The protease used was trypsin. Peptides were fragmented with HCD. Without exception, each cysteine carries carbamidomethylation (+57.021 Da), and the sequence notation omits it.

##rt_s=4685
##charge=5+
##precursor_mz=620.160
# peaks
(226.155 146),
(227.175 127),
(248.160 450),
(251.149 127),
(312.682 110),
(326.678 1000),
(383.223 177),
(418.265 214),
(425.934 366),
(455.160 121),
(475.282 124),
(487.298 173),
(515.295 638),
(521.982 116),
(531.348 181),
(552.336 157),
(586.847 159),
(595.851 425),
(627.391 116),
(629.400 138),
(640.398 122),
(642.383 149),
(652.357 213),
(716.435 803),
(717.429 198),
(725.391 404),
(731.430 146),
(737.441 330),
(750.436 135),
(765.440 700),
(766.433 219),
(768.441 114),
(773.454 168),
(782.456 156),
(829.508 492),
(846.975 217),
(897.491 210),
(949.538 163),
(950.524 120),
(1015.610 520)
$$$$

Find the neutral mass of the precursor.
It comes to 3095.764 Da, via (m/z − 1.00728) × 5.

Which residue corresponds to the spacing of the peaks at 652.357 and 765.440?
The interval measures 113.083 and matches leucine or isoleucine (L/I), residue mass 113.084.

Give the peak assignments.
internal PK 226.155 | y2 248.160 | internal LH 251.149 | b6++ 326.678 | b7++ 383.223 | y4 418.265 | a5 487.298 | b5 515.295 | y5 531.348 | b10++ 552.336 | b11-H2O++ 586.847 | b11++ 595.851 | internal PKLSIT 640.398 | y6-NH3 642.383 | b6 652.357 | y7 716.435 | b14++ 731.430 | a7 737.441 | b7 765.440 | y8 829.508 | y16++ 846.975 | y17++ 897.491 | y10 1015.610

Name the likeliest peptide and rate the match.
RSASLHLPKLSITGTYDLKSVLGQLGITK, probability 99%

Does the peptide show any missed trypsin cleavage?
Number missed: 3, directly after R1, K9 and K19.